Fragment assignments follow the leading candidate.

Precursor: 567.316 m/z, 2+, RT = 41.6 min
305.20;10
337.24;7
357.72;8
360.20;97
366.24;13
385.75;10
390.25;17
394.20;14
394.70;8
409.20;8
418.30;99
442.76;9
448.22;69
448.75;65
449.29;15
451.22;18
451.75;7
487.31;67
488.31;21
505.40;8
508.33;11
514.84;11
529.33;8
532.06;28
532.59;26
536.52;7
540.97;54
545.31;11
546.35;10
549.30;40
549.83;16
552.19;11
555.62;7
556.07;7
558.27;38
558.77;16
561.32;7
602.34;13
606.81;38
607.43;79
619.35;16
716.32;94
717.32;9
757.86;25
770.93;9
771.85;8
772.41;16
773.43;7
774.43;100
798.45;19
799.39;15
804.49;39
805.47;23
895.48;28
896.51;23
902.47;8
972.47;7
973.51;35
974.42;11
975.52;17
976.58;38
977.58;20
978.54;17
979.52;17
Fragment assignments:
360.20 y3
390.25 a1
418.30 b1
487.31 a2
558.27 precursor-H2O++
602.34 b3
619.35 y6
716.32 y7
717.32 y7 iso1
774.43 b5
902.47 b6
Likeliest peptide: [TMTpro]-IPSGDQGR
Posterior probability: 98%
Mods: a TMTpro tag on the N-terminus; Calculated monoisotopic mass: 1132.6161 Da; Bonds covered: 5 of 7; Protein match: Glycosyl transferase, family 2 (KY5_3198c, A0A291Q9L9); Organism: Streptomyces formicae; Observed mass: 1132.617 Da

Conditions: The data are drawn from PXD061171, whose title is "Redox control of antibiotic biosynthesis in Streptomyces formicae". The sample comes from Streptomyces formicae. Experimental condition: material: whole-cell biomass; medium: SFM agar; time: 5 days growth. Digestion protease: trypsin. Recorded with CID fragmentation (instrument: Orbitrap Eclipse). Low-resolution MS/MS; allow 0.5 m/z on fragment masses.